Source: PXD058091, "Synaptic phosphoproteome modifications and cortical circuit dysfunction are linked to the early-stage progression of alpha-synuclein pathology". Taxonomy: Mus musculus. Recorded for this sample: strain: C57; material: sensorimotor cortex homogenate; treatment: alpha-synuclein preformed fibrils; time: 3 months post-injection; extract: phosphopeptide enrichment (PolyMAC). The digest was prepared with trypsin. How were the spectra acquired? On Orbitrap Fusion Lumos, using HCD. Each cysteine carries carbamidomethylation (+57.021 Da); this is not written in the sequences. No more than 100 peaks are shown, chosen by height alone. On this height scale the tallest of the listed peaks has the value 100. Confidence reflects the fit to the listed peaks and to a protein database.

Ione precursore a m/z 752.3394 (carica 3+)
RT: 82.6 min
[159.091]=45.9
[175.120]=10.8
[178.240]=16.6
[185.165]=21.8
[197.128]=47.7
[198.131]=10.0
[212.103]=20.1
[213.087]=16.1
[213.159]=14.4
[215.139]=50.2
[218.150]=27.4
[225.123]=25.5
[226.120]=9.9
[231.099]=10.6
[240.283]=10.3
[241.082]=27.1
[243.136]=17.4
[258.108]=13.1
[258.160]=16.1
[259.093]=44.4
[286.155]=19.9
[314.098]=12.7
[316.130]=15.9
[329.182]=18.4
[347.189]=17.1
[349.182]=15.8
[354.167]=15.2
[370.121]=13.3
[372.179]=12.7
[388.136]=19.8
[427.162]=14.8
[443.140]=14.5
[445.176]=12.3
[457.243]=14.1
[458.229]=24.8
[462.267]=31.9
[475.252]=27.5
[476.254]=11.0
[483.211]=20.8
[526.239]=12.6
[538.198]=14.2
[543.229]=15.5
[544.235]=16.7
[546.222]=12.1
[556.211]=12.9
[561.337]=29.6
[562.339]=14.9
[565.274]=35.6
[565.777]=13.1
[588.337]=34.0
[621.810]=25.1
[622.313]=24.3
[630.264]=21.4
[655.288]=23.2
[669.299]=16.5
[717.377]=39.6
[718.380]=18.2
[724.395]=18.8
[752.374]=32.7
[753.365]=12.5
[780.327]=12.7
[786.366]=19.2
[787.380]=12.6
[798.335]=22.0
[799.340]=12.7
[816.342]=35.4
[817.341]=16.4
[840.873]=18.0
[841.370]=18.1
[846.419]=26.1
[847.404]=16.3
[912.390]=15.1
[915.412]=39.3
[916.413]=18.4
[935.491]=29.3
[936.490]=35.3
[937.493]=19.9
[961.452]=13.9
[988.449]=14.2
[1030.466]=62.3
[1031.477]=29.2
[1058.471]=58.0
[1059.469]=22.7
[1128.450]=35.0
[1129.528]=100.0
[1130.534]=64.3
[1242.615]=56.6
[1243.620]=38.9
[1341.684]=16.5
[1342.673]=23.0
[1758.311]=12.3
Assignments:
1129.528 → y10-H3PO4
1130.534 → y10-H3PO4 iso1
1030.466 → y9-H3PO4
1242.615 → y11-H3PO4
215.139 → a2
159.091 → Imm-W
259.093 → internal EE
717.377 → y6
915.412 → b7
1243.620 → y11-H3PO4 iso1
565.274 → y10-H3PO4^2
816.342 → b6
1128.450 → y9
588.337 → y5
1031.477 → y9-H3PO4 iso1
475.252 → y4
218.150 → y2
241.082 → internal EE-H2O
846.419 → y7
225.123 → b2-H2O
621.810 → y11-H3PO4^2
458.229 → y4-NH3
622.313 → y11-H3PO4^2 iso1
798.335 → b6-H2O
185.165 → internal VI-CO
630.264 → b5
483.211 → b4-H2O
286.155 → y5-NH3^2
388.136 → internal EEE
329.182 → y3-H2O
916.413 → b7 iso1
718.380 → y6 iso1
243.136 → b2
347.189 → y3
1341.684 → y12-H3PO4
817.341 → b6 iso1
316.130 → internal EW
354.167 → b3-H2O
427.162 → internal EEW-H2O
213.159 → internal VI
457.243 → y4-H2O
961.452 → y8
565.777 → y10-H3PO4^2 iso1
258.108 → internal QE
556.211 → y9-NH3^2
799.340 → b6-H2O iso1
372.179 → b3
445.176 → internal EEW
476.254 → y4 iso1
231.099 → internal EE-CO
Matches:
* ELEEEWVIVS(ph)DEEIQEAK (0.99)
Modifications: phosphorylation on S10 | Elemental formula: C95H148N21O40P | Calculated mass: 2253.9930 Da | Mass error: +1.5 ppm | Bond coverage: 13 of 17 | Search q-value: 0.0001 | Source protein: Ankyrin-2 (Ank2, Q8C8R3) | Protein positions: 1553-1570 | Taxon: Mus musculus | Neutral mass: 2253.996 Da | Order taken from the database: E1-L2, I8-V9, A17-K18
Apparently also in the isolation window: HGGYQPSDEHKTDLNPDNLQGGDDLDPNYVLSSR (5+, m/z 751.55): y1 175.120, y3 349.182, y4 462.267, b5 543.229, y5 561.337